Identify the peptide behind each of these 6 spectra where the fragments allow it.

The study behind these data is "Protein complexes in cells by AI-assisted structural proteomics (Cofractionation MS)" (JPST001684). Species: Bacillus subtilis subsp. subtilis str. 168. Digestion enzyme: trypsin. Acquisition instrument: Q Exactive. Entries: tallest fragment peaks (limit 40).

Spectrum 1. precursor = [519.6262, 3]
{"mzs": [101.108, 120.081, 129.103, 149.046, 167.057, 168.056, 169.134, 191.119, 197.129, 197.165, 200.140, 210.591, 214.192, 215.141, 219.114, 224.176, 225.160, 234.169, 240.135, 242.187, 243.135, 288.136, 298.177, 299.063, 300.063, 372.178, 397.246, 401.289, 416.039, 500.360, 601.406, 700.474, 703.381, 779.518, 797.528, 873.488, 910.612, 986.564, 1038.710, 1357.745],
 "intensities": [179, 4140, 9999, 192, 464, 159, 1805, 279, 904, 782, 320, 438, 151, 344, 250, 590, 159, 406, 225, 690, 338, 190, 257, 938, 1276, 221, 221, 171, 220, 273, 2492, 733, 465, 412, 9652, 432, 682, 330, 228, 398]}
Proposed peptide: unidentified
Neutral mass: 1555.857 Da

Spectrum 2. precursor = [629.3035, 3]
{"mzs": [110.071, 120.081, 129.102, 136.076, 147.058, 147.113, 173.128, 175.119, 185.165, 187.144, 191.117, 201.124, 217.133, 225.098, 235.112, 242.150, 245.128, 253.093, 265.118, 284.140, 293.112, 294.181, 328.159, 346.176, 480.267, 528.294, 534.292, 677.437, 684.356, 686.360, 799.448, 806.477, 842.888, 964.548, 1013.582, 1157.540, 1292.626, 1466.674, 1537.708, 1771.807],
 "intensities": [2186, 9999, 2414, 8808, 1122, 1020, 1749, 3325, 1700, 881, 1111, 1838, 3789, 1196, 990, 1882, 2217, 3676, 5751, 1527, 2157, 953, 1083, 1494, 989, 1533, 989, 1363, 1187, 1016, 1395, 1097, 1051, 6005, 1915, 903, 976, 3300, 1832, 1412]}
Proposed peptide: LSFAC[+71.0371]SMDTLREGLDR via the M+1 peak (prob. 0.90)
Neutral mass: 1884.889 Da (M+1 peak)
Peak identities:
- imm. F, 120.081
- a2, 173.128
- y1, 175.119
- b2, 201.124
- y8++, 480.267
- y14++, 842.888
- y11, 1292.626
- y12, 1466.674
- y13, 1537.708
- y15, 1771.807

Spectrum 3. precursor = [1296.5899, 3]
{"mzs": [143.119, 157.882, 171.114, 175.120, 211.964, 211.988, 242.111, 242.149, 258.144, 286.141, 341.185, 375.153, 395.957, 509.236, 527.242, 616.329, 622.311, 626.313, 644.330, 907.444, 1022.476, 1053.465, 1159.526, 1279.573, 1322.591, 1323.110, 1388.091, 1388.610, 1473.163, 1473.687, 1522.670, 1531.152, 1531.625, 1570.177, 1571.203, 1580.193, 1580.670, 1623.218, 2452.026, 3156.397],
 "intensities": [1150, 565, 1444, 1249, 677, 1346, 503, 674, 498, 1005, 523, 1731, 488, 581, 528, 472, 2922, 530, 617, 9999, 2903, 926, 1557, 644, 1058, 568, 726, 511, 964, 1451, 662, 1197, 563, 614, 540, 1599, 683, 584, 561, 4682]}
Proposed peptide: GLSTADVSPNGIMSPFDESMTSLN[Deamidated]LYHDGIDFYHR (prob. 0.70); else none of these (prob. 0.30)
Neutral mass: 3886.748 Da
Peak identities:
- a2, 143.119
- b2, 171.114
- y1, 175.120
- b3, 258.144
- internal ADV, 286.141
- b4-H2O, 341.185
- internal STAD, 375.153
- b6-H2O, 527.242
- a7, 616.329
- y4, 622.311
- b7-H2O, 626.313
- b7, 644.330
- y7, 907.444
- y8, 1022.476
- y9, 1159.526
- y21++, 1279.573
- y10, 1322.591
- y22++, 1323.110
- y23++, 1388.610
- y25++, 1473.687
- y27-H2O++, 1570.177

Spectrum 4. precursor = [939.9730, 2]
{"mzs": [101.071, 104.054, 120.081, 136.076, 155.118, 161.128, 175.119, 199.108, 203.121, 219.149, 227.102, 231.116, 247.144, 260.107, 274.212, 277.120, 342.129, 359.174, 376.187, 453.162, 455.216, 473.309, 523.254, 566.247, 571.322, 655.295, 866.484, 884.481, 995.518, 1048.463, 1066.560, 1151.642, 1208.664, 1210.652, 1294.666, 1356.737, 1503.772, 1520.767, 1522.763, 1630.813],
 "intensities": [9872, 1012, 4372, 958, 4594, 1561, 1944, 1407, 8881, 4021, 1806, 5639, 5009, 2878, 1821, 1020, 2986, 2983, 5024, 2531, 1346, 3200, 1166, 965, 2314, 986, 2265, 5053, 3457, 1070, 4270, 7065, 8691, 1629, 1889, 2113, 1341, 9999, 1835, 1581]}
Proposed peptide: unidentified
Neutral mass: 1877.931 Da

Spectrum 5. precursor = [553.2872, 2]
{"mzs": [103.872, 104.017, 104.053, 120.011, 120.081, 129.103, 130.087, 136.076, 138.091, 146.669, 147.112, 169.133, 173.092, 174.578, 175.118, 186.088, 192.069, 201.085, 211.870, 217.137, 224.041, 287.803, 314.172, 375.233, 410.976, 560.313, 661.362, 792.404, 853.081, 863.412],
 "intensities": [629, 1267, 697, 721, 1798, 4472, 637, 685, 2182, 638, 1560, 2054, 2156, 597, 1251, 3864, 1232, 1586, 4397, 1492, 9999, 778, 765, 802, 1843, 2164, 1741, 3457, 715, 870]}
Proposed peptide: EAIMTGQSVR[Methyl] (prob. 0.40); else none of these (prob. 0.60)
Neutral mass: 1104.560 Da
Peak identities:
- imm. M, 104.053
- a2, 173.092
- b2, 201.085
- b3, 314.172
- y3, 375.233
- y5, 560.313
- y6, 661.362
- y7, 792.404

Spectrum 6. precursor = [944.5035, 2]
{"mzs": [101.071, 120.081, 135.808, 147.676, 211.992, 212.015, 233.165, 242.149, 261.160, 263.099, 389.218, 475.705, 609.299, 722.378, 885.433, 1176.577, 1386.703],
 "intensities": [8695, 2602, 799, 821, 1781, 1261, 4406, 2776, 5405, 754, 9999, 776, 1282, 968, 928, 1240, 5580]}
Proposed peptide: FLQIPLYQYLGGFNSK (prob. 0.90)
Backbone bonds with an ion: 7 of 15
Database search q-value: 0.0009
Neutral mass: 1886.992 Da
Specificity: one end was not made by the enzyme
Stretches of unproven order: F1-L2, P5-L6, Y7-Q8, G11-K16
Peak identities:
- imm. Q, 101.071
- imm. F, 120.081
- a2, 233.165
- internal LQ, 242.149
- b2, 261.160
- b3, 389.218
- y6, 609.299
- y7, 722.378
- y8, 885.433
- y10, 1176.577
- y12, 1386.703